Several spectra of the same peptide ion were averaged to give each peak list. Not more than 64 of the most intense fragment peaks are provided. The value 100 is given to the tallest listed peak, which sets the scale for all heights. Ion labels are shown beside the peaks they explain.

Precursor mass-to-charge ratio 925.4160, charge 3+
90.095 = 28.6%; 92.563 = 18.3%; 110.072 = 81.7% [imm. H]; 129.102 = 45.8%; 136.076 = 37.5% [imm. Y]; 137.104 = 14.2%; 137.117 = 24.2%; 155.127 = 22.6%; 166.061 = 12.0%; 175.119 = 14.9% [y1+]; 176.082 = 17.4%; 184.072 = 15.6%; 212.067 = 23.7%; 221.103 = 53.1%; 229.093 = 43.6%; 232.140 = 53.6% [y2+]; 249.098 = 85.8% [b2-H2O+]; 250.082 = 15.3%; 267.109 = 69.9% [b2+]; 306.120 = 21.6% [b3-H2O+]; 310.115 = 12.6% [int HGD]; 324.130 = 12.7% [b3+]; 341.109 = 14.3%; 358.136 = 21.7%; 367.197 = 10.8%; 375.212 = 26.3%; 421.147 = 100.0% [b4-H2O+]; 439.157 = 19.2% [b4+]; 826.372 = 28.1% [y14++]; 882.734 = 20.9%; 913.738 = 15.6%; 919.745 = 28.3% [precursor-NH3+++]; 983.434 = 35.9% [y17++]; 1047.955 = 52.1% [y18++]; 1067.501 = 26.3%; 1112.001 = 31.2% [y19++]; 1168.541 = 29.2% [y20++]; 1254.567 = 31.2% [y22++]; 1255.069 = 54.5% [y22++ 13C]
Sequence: EHGDLKENAEYHAAREQQGFCEGR (highly likely, 90%)
Modified residues: none; Matched intensity: 63%; Protein: Transcription elongation factor GreA (greA, P0A6W5); Position in protein: 38-61; Organism: Escherichia coli; Residues the ladder does not order: E1-H2, N8-E10, Y11-E22

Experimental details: The sample derives from Escherichia coli. Fragmentation type: HCD.